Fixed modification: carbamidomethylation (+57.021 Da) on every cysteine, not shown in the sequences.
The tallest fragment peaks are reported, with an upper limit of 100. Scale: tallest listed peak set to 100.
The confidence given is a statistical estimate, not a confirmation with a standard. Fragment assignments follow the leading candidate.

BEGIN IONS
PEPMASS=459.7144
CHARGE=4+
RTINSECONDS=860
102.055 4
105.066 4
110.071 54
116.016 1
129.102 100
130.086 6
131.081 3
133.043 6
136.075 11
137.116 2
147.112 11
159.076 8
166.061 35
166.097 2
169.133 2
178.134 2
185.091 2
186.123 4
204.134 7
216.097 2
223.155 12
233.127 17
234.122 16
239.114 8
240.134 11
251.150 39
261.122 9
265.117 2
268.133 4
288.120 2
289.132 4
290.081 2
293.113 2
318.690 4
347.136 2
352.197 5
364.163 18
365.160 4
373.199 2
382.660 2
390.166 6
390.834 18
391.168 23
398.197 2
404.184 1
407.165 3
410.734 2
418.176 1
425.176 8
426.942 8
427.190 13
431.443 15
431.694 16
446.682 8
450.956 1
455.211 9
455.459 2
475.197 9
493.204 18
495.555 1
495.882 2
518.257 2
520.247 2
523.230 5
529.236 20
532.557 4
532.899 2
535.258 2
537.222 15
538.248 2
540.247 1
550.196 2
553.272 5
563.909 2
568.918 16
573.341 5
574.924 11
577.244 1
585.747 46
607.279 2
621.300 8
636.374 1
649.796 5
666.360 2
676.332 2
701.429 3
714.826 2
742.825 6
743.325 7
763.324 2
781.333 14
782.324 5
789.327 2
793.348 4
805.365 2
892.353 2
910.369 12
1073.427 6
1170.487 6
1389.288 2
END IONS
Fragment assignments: 147.112: y1 | 204.134: y2 | 364.163: y3 | 493.204: y4 | 621.300: y5 | 781.333: y6 | 391.168: y6^2+ | 910.369: y7 | 1073.427: y8 | 537.222: y8^2+ | 1170.487: y9 | 585.747: y9^2+ | 390.834: y9^3+ | 649.796: y10^2+ | 742.825: y12^2+ | 495.555: y12^3+ | 793.348: y13^2+ | 529.236: y13^3+ | 574.924: y14^3+ | 431.443: y14^4+ | 251.150: b2 | 352.197: b3 | 666.360: b6 | 563.909: b14^3+ | 129.102: y1-H2O | 130.086: y1-NH3 | 186.123: y2-H2O | 347.136: y3-NH3 | 475.197: y4-H2O | 763.324: y6-H2O | 382.660: y6-NH3^2+ | 892.353: y7-H2O | 446.682: y7-H2O^2+ | 577.244: y9-NH3^2+ | 520.247: b5-H2O | 373.199: b7-H2O^2+ | 223.155: a2 | 455.211: parent-H2O^4+ | 455.459: parent-NH3^4+ | 131.081: TG-CO internal | 159.076: TG internal | 233.127: PY-CO internal | 239.114: HT internal | 261.122: PY internal | 265.117: YE-CO internal | 288.120: TGE internal | 289.132: CK internal | 290.081: EC internal | 293.113: YE internal | 390.166: PYE internal | 418.176: ECK internal | 425.176: HTGE internal | 518.257: EKPY internal | 550.196: PYEC internal | 102.055: immonium E | 110.071: immonium H | 133.043: immonium C(cam) | 136.075: immonium Y | 431.694: y14^4+ iso1 | 743.325: y12^2+ iso1
Candidates, best first: {"IHTGEKPYECKECGK": "65%", "IHTGEKPYECKQ[+0.9840]CGK": "20%"}
Neutral mass: 1834.828 Da

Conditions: Taxonomy: Homo sapiens. Experimental condition: extract: whole proteome; method: triplex SILAC (light/medium/heavy), basic reversed-phase fractionation, Q Exactive; silac mix: light lenalidomide 1 uM, medium lenalidomide 10 uM, heavy DMSO; fraction: 12. Digestion was done with trypsin. Fragmentation was carried out by HCD.